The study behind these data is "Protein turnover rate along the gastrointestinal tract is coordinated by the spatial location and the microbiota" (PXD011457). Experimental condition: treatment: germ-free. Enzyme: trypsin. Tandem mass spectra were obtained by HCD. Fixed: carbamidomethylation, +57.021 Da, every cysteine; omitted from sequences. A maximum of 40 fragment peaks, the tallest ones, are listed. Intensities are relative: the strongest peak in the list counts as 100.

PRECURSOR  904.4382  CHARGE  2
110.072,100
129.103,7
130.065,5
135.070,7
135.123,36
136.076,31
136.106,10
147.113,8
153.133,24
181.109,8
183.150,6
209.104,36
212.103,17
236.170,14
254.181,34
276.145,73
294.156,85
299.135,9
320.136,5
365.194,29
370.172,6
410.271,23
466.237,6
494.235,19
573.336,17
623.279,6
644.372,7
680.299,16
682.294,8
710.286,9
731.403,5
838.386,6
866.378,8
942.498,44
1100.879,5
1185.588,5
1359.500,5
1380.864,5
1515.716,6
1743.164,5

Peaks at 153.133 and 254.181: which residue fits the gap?
That is a gap of 101.048, so it matches threonine (T) (residue mass 101.048).

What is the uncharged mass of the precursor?
From (m/z − 1.00728) × 2 we get 1806.862 Da.

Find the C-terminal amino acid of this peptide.
K = lysine.

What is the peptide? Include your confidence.
GVHAEEGWPNSAYGVTK[+6.0201] (prob. 0.99)

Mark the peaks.
imm(H): 110.072
a2: 129.103
y1-H2O: 135.123
imm(Y): 136.076
y1-NH3: 136.106
y1: 153.133
int(HA-CO): 181.109
int(HA): 209.104
int(PN): 212.103
y2-H2O: 236.170
y2: 254.181
b3-H2O: 276.145
b3: 294.156
int(PNS): 299.135
b4: 365.194
int(PNSA): 370.172
y4: 410.271
a5: 466.237
b5: 494.235
y5: 573.336
b6: 623.279
y6: 644.372
b7: 680.299
y7: 731.403
a8: 838.386
b8: 866.378
y9: 942.498
y11: 1185.588